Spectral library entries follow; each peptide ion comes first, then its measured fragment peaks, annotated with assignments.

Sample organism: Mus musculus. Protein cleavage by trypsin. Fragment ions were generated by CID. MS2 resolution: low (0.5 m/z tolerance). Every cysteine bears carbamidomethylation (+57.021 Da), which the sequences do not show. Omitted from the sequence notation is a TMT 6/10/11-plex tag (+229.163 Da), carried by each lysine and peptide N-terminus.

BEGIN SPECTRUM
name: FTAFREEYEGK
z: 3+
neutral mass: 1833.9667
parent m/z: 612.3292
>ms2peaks
	230.19	76
	333.89	49
	376.24	140 y1+
	377.14	65
	398.07	67
	426.77	106 b5++
	433.18	292 y2+
	434.26	47 y2+ 13C
	447.34	41
	477.19	53
	479.78	242
	482.84	54
	491.17	50 b6++
	521.41	35
	522.26	36
	523.18	62
	534.52	33
	536.41	197
	541.66	38
	542.28	50
	549.37	74 b3+
	556.08	351 b7++
	562.28	158 y3+
	577.28	90
	582.06	63
	586.34	208
	592.46	42
	594.44	92
	597.69	144
	600.65	304
	603.52	81
	606.88	529
	637.26	113 b8++
	638.12	34
	652.14	33
	657.18	118
	679.40	47
	685.79	31
	696.32	77 b4+
	702.02	246 b9++
	713.31	31
	721.24	38
	725.28	224 y4+
	726.28	58 y4+ 13C
	730.02	252 y10++
	731.00	71
	738.99	31
	739.74	77
	747.28	31
	765.36	121
	803.71	227
	830.78	68
	832.17	40
	835.21	56
	836.18	33
	839.06	390
	839.82	515
	840.89	1000
	854.27	61
	855.28	56
	878.20	38
	983.21	37
	1093.52	51 b7-NH3+
	1094.53	32 b7-NH3+ 13C
END SPECTRUM
Estimated probability: 0.99

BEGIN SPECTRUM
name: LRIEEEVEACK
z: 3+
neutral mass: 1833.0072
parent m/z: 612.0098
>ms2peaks
	230.13	63
	268.62	36 y2++
	371.22	76 b4++
	376.22	219 y1+
	377.03	51 y1+ 13C
	421.72	37
	435.68	117 b5++
	481.61	32
	486.29	83
	489.21	31
	491.59	56
	500.25	403 b6++
	536.08	304 y2+
	537.08	50 y2+ 13C
	538.22	44
	549.71	313 b7++
	559.29	31
	563.16	56
	567.26	35
	569.50	67
	576.50	202
	579.57	31
	580.21	49
	580.84	44
	581.45	45
	582.59	45
	585.57	270
	588.00	33
	590.47	1000
	592.21	74
	594.15	91 b3-H2O+
	595.25	41
	596.73	43
	597.62	50
	598.88	65
	599.92	82
	600.56	62
	601.34	52
	603.08	348
	605.90	350 precursor-H2O+++
	607.16	245 y3+
	614.25	85 b8++
	649.85	262 b9++
	658.29	38
	661.12	66
	674.17	38
	698.95	53
	715.81	42
	716.81	36
	721.46	31
	729.82	107 b10++
	730.88	32
	736.11	170 y4+
	737.24	69 y4+ 13C
	738.55	54
	802.93	66
	835.36	77 y5+
	838.40	164
	839.13	143
	840.09	315
	964.19	36
	982.35	41
	999.35	30 b6+
	1227.32	31
END SPECTRUM
Estimated probability: 0.99

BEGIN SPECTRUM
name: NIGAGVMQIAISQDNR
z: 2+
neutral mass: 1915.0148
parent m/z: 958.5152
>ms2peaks
	289.18	133
	344.19	121
	429.15	113 a2+
	457.15	158 b2+
	514.19	79
	532.02	45 y4+
	557.13	48 a4+
	585.21	140 b4+
	601.92	58 y5-NH3+
	619.01	317 y5+
	642.14	133 b5+
	713.12	69 a6+
	732.11	133 y6+
	741.21	267 b6+
	786.43	45
	803.12	251 y7+
	804.12	43 y7+ 13C
	867.24	67
	872.25	127 b7+
	898.03	62
	914.13	32
	916.22	136 y8+
	917.19	48 y8+ 13C
	923.14	499
	926.14	68
	926.76	72
	927.64	42
	931.59	98
	932.24	137
	937.43	1000
	938.65	76
	940.43	52
	941.13	48
	949.75	720 precursor-H2O++
	983.02	36
	1000.29	197 b8+
	1001.32	38 b8+ 13C
	1017.85	33
	1044.24	85 y9+
	1050.35	40
	1113.46	268 b9+
	1155.65	41
	1175.37	179 y10+
	1176.34	90 y10+ 13C
	1184.43	177 b10+
	1274.29	54 y11+
	1297.43	259 b11+
	1298.42	109 b11+ 13C
	1331.34	170 y12+
	1402.32	70
	1459.43	373 y14+
	1460.44	151 y14+ 13C
	1512.47	45 b13+
	1572.51	148 y15+
	1573.53	37 y15+ 13C
	1627.58	489 b14+
	1628.63	79 b14+ 13C
	1687.61	41
	1741.56	34 b15+
	1757.59	58
	1758.54	85
	1759.46	43
	1760.58	61
	1761.57	79
END SPECTRUM
Estimated probability: 0.99